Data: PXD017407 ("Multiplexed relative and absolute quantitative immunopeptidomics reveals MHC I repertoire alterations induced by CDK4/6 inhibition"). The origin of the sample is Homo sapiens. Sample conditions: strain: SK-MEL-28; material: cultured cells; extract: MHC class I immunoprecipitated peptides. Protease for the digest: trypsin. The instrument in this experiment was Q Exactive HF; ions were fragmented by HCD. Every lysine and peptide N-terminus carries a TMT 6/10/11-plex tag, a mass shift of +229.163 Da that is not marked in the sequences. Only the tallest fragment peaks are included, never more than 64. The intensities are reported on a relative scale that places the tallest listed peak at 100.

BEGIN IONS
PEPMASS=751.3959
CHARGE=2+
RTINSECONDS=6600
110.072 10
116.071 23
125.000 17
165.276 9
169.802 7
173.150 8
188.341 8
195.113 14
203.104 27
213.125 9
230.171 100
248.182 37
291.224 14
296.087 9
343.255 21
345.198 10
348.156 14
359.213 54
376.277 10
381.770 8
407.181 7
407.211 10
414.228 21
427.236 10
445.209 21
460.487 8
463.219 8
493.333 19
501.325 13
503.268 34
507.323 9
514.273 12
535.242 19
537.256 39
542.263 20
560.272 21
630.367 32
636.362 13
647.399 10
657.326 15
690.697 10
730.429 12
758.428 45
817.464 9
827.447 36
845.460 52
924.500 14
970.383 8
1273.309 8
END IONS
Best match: LSAEQSPPPYSP
Confidence: 99%
Formula: C65[13C]4H105N14[15N]O22; Error: +7.3 ppm; Matched intensity: 51%; Backbone bonds with an ion: 9 of 11; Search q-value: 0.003; Protein: Melanoma antigen recognized by T-cells 1 (MLANA, Q16655); Position in protein: 107-118; Species: Homo sapiens; Residues whose order the peaks leave open: S2-A3, P9-Y10
Peak identities: y1 at 116.071 | y2 at 203.104 | tag ion at 230.171 | b1 at 343.255 | y3-H2O at 348.156 | y4-H2O at 445.209 | y4 at 463.219 | b3 at 501.325 | y5-H2O at 542.263 | y5 at 560.272 | b4 at 630.367 | y6 at 657.326 | a5 at 730.429 | b5 at 758.428 | a6 at 817.464 | b6-H2O at 827.447 | b6 at 845.460 | b7-H2O at 924.500